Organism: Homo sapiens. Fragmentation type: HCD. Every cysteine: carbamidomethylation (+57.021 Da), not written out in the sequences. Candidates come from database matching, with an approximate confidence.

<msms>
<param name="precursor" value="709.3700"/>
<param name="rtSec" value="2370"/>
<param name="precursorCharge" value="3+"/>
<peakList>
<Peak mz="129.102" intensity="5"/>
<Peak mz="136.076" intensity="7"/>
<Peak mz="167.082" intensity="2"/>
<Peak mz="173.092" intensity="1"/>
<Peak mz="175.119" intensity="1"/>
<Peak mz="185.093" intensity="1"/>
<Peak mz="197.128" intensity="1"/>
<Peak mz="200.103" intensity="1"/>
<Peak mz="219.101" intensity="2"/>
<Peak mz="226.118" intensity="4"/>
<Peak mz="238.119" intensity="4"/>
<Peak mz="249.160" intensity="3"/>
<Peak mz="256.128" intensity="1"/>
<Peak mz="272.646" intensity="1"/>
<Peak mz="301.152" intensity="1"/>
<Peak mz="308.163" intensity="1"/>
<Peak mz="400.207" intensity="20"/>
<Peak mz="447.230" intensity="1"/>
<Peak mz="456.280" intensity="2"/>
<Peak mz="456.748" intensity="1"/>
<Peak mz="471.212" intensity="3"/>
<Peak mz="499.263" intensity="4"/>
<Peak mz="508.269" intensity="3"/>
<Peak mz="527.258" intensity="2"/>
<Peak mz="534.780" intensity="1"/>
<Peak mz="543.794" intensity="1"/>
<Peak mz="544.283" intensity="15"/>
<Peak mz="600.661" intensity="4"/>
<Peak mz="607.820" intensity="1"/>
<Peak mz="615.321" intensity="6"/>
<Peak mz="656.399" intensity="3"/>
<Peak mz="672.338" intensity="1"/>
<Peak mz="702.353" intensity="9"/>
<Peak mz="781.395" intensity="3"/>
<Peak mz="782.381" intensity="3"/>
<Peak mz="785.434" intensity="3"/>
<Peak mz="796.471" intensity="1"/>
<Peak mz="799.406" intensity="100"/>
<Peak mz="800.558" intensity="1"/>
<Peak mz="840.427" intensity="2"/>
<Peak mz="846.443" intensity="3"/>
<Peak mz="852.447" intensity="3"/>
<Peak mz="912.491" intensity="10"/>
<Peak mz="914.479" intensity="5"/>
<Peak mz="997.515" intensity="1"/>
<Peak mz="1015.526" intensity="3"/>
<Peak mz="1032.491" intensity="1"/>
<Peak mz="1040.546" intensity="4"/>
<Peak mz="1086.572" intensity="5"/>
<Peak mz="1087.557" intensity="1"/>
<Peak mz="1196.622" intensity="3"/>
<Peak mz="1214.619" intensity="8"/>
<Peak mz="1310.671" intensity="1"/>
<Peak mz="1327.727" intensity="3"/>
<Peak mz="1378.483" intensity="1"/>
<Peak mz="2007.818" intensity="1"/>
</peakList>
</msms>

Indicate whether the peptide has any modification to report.
No, none.

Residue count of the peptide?
Peptide length = 20 residues.

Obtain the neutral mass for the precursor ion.
Multiplying (m/z − 1.00728) by 3 gives a neutral mass of 2125.088 Da.

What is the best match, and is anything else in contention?
LDKVSLEETAQLPSAPQGSR
Conf.: 0.90

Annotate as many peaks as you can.
167.082 is int(PS-H2O); 173.092 is int(TA); 175.119 is y1; 185.093 is int(PS); 200.103 is int(AQ); 226.118 is int(PQ); 238.119 is int(PSA-H2O); 256.128 is int(PSA); 272.646 is y5^2; 301.152 is int(TAQ); 308.163 is y6^2; 400.207 is y8^2; 447.230 is y4; 456.280 is b4; 456.748 is y9^2; 499.263 is b9-H2O^2; 508.269 is b9^2; 527.258 is y5-NH3; 534.780 is b10-H2O^2; 543.794 is b10^2; 544.283 is y5; 607.820 is b11^2; 615.321 is y6; 656.399 is b6; 702.353 is y7; 781.395 is y8-H2O; 782.381 is y8-NH3; 785.434 is b7; 799.406 is y8; 912.491 is y9; 914.479 is b8; 997.515 is b9-H2O; 1015.526 is b9; 1040.546 is y10; 1086.572 is b10; 1196.622 is b11-H2O; 1214.619 is b11; 1310.671 is b12-NH3; 1327.727 is b12